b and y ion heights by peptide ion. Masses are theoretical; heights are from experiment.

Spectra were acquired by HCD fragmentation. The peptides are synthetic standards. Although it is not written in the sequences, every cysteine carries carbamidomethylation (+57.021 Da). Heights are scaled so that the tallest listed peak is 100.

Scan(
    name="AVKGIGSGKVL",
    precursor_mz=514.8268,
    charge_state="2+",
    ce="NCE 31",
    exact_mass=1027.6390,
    masses=np.array([897.552, 858.541, 798.483, 730.446, 673.424, 670.388, 613.367, 560.340, 526.335, 479.308, 469.313, 449.279, 429.774, 416.287, 399.745, 356.229, 299.208, 231.170, 171.113, 132.102]),
    heights=np.array([3, 27, 41, 49, 10, 8, 4, 33, 7, 9, 28, 73, 100, 6, 21, 17, 12, 30, 30, 32]),
    annotation=["b10", "y9", "b9", "y8", "y7", "b8", "b7", "y6", "b6", "y10(2+)", "b5", "b10(2+)", "y9(2+)", "y4", "b9(2+)", "b4", "b3", "y2", "b2", "y1"]
)

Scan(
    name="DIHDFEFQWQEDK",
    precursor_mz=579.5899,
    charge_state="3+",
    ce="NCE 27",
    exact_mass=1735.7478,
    masses=np.array([1032.442, 980.447, 904.384, 833.379, 757.315, 754.826, 705.320, 628.273, 609.764, 519.241, 516.725, 490.727, 481.204, 452.695, 417.193, 391.182, 379.161, 366.177, 353.164, 262.140, 147.113]),
    heights=np.array([23, 7, 31, 18, 92, 1, 100, 21, 2, 26, 4, 5, 14, 11, 4, 15, 8, 8, 9, 11, 5]),
    annotation=["b8", "y7", "b7", "y6", "b6", "y11(2+)", "y5", "b5", "b9(2+)", "y4", "b8(2+)", "y7(2+)", "b4", "b7(2+)", "y6(2+)", "y3", "b6(2+)", "b3", "y5(2+)", "y2", "y1"]
)

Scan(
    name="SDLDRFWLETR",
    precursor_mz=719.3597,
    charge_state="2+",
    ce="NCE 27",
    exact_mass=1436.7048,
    masses=np.array([1263.600, 1162.553, 1033.510, 920.426, 851.441, 704.373, 618.330, 587.278, 518.293, 504.275, 405.209, 276.167, 203.066, 175.119]),
    heights=np.array([4, 33, 5, 4, 7, 8, 100, 5, 3, 37, 3, 58, 2, 9]),
    annotation=["b10", "b9", "b8", "b7", "y6", "y5", "y9(2+)", "b5", "y4", "y7(2+)", "y3", "y2", "b2", "y1"]
)